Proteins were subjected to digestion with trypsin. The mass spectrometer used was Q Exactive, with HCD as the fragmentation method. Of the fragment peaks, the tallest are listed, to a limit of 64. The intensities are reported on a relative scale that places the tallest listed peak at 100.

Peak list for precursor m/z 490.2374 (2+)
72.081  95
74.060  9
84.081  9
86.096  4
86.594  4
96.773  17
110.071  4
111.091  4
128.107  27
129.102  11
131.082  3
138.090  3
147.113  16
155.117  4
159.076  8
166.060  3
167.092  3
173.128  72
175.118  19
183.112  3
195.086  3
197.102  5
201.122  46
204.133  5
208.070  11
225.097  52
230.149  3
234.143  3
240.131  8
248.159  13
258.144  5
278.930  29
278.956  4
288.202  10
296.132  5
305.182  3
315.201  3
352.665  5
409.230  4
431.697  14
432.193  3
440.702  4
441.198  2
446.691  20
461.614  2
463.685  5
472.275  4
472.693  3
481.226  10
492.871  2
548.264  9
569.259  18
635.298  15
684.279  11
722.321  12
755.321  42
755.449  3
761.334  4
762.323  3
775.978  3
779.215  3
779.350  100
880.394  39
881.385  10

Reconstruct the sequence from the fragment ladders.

With a charge of 2+, the precursor at m/z 490.2374 amounts to 978.460 Da as a neutral molecule.

y ladder as read from the C-terminus, with water plus a proton (19.018) as the base:
y1 147.113: +128.095 = K
y? 548.264: +401.151 = a gap of unknown composition
y? 635.298: +87.034 = S
y? 722.321: +87.023 = S
y? 779.350: +57.029 = G
y? 880.394: +101.044 = T
How far from the last y ion to MH+? 99.07 = V

The b ions, taken from the N-terminus, build up from a proton (1.007):
b2 201.122: +200.115 = possibly L/I + S, or T + V
b3 258.144: +57.022 = G

From these steps alone: VTGSS[401.151]K.

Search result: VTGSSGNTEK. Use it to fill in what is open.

401.151: GNTE, 401.155 by calculation
Calculated mass 978.462 Da; observed 978.460 Da.

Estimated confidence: probable
Alternatives: VTGSSGNETK, unlikely
Explained peaks for the leading candidate: 72.081 V immonium, 74.060 T immonium, 84.081 K-NH3 immonium, 129.102 y(1)-H2O, 131.082 TG-CO internal, 147.113 y(1), 159.076 TG internal, 173.128 a(2), 183.112 b(2)-H2O, 201.122 b(2), 230.149 a(3), 240.131 b(3)-H2O, 258.144 b(3), 352.665 y(7)-H2O++, 431.697 y(9)-H2O++, 432.193 y(9)-NH3++, 440.702 y(9)++, 481.226 parent-H2O++, 548.264 y(5), 635.298 y(6), 722.321 y(7), 761.334 y(8)-H2O, 762.323 y(8)-NH3, 779.350 y(8), 880.394 y(9)
Probable co-eluting peptide: SHADC(+57.02)PHR, 2+, precursor 490.21. Ions: 175.118 y(1), 225.097 b(2), 296.132 b(3), 409.230 y(3), 569.259 y(4), 755.321 y(6)